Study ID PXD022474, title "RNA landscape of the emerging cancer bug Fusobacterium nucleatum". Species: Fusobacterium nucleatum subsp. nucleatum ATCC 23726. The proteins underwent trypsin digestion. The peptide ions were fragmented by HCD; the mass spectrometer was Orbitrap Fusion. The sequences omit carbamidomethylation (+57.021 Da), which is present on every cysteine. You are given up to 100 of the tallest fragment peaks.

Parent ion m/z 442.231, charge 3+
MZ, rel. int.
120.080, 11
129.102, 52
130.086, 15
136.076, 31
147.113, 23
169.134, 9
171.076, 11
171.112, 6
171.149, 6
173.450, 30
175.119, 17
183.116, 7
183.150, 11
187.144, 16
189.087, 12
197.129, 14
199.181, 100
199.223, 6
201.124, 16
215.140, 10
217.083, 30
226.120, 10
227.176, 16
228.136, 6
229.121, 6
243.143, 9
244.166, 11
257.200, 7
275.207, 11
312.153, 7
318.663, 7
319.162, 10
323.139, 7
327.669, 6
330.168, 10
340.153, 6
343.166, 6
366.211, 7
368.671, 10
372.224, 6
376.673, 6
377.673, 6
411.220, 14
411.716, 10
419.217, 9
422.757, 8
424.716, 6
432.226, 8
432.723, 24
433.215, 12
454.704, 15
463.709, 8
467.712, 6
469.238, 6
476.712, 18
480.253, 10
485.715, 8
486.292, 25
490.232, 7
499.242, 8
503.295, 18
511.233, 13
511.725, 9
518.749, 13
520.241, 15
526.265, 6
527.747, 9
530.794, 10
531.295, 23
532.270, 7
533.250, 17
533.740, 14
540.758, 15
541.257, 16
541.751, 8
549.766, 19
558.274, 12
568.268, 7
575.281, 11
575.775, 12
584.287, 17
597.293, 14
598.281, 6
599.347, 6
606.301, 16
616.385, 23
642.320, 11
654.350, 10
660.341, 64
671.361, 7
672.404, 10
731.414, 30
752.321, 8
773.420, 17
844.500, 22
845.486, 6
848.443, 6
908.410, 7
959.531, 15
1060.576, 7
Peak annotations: 129.10 = y1-H2O | 130.09 = y1-NH3 | 147.11 = y1 | 199.18 = a2 | 227.18 = b2 | 257.20 = y2-H2O | 275.21 = y2 | 343.17 = internal-DLN | 366.21 = y6²⁺ | 372.22 = y3-NH3 | 422.76 = y7²⁺ | 490.23 = y8-H2O²⁺ | 499.24 = y8²⁺ | 503.30 = y4 | 540.76 = y9-H2O²⁺ | 541.26 = y9-NH3²⁺ | 549.77 = y9²⁺ | 597.29 = y10-H2O²⁺ | 599.35 = y5-NH3 | 606.30 = y10²⁺ | 616.39 = y5 | 731.41 = y6 | 844.50 = y7
Proposed peptides: {"IITDLDLNNKK with a calcium ion in place of two protons (+37.947 Da) (unlocalised)": "tentative", "LITDLDLNNKK with a calcium ion in place of two protons (+37.947 Da); the site is not settled": "tentative"}
Leucine and isoleucine cannot be told apart here.
Precursor neutral mass: 1323.671 Da